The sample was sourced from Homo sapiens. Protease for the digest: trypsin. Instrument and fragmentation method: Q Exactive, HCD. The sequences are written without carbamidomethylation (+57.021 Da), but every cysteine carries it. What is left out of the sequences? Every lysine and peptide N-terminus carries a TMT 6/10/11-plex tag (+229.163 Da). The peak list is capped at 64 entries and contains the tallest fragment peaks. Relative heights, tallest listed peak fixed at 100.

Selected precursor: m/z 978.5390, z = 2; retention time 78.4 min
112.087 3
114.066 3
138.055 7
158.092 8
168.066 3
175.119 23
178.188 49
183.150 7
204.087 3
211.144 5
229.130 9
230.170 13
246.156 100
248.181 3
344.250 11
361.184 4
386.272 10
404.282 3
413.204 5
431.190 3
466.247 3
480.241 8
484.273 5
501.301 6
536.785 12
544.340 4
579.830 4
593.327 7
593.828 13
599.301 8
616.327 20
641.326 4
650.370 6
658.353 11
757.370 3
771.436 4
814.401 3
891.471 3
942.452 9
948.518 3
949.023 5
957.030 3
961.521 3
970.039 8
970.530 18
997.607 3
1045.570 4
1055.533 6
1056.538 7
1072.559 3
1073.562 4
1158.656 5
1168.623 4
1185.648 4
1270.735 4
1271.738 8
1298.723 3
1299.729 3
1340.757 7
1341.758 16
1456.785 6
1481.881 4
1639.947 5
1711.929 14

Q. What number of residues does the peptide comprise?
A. It contains 16 residues.

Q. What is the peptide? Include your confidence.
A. RDDGTGQLLLPLSDAR
Confidence: confident, 99%

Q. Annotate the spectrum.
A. imm. R-NH3 = 112.087, y1-NH3 = 158.092, y1 = 175.119, int LP-CO = 183.150, int LP = 211.144, y2-NH3 = 229.130, intact tag = 230.170, y2 = 246.156, y3 = 361.184, b1 = 386.272, int PLSD = 413.204, y4-NH3 = 431.190, b2-NH3 = 484.273, b2 = 501.301, b8^2+ = 536.785, b9^2+ = 593.327, b3-NH3 = 599.301, b3 = 616.327, y6-NH3 = 641.326, y6 = 658.353, b5-NH3 = 757.370, y7 = 771.436, b7-NH3 = 942.452, y9 = 997.607, b8-NH3 = 1055.533, b8-NH3 13C = 1056.538, b8 = 1072.559, b8 13C = 1073.562, b9-NH3 = 1168.623, b9 = 1185.648, a10 = 1270.735, b10 = 1298.723, b10 13C = 1299.729, y13 = 1340.757

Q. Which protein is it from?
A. Plectin (PLEC, Q15149), residues 4003 to 4018.

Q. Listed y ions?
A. y1, y2, y3, y6, y7, y9 and y13.

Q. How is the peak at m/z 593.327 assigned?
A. Assignment for m/z 593.327: b9^2+, i.e. the first 9 residues (RDDGTGQLL), charge 2+.

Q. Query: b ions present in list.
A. b1, b2, b3, b8, b9 and b10.